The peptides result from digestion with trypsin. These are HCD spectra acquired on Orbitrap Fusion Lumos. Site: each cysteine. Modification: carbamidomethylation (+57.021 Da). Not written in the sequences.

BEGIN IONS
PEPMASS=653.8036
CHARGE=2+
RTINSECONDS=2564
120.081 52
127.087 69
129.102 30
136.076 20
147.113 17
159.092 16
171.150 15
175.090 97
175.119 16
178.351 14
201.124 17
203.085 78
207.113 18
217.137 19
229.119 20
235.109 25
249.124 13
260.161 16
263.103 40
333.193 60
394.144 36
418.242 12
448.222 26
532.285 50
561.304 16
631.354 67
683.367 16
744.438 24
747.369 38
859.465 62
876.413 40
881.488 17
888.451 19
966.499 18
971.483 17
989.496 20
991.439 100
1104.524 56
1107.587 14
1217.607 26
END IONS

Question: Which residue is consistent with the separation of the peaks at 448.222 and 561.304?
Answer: A gap of 113.082 fits leucine or isoleucine (L/I), residue mass 113.084.

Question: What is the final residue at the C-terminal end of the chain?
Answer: Lysine, written K.

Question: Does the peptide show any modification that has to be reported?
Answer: No.

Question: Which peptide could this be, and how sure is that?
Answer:
- AMIDEGELDWK	0.99

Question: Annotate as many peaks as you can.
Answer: y8+ at 991.439, a2+ at 175.090, b2+ at 203.085, y2+ at 333.193, y9+ at 1104.524, y7+ at 876.413, y6+ at 747.369, y1-H2O+ at 129.102, y3+ at 448.222, int ID at 229.119, int ID-CO at 201.124, y1+ at 147.113, y4+ at 561.304, imm(W) at 159.092

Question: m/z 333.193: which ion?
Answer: The signal at m/z 333.193 corresponds to y2+, namely the last 2 residues (WK), charge 1+.